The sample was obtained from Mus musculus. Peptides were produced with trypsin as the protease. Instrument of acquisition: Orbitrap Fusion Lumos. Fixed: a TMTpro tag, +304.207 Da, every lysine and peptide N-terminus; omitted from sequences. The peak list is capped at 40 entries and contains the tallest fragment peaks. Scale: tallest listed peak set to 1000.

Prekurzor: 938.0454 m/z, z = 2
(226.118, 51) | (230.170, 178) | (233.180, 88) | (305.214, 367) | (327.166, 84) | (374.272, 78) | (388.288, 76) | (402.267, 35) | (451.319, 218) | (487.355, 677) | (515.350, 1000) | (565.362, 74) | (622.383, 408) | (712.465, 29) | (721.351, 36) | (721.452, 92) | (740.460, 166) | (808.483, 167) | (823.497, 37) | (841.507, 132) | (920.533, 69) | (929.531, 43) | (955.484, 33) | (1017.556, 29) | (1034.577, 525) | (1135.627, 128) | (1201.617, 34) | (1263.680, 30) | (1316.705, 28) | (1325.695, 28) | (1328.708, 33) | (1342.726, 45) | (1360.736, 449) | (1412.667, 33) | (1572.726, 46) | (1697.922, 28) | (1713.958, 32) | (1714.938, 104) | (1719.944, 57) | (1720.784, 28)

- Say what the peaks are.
  451.319 = y1+ +K | 565.362 = y2+ +N | 622.383 = y3+ +G | 721.452 = y4+ +V | 808.483 = y5+ +S | 1034.577 = y7+ +PE | 1135.627 = y8+ +T | 1263.680 = y9+ +Q | 1360.736 = y10+ +P | 402.267 = b1+ +P | 515.350 = b2+ +I | 740.460 = b4+ +PQ | 841.507 = b5+ +T | 1017.556 = y7-NH3+ | 1342.726 = y10-H2O+ | 823.497 = b5-H2O+ | 374.272 = a1+ | 487.355 = a2+ | 712.465 = a4+ | 929.531 = precursor-NH3++ | 226.118 = internal-PQ | 327.166 = internal-PQT | 305.214 = whole tag

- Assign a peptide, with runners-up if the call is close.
  1. PIPQTPESVGNK, probability 99%

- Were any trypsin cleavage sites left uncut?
  Zero.

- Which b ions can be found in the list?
  b1, b2, b4 and b5.

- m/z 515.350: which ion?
  m/z 515.350, ion b2+, the first 2 residues (PI), charge 1+.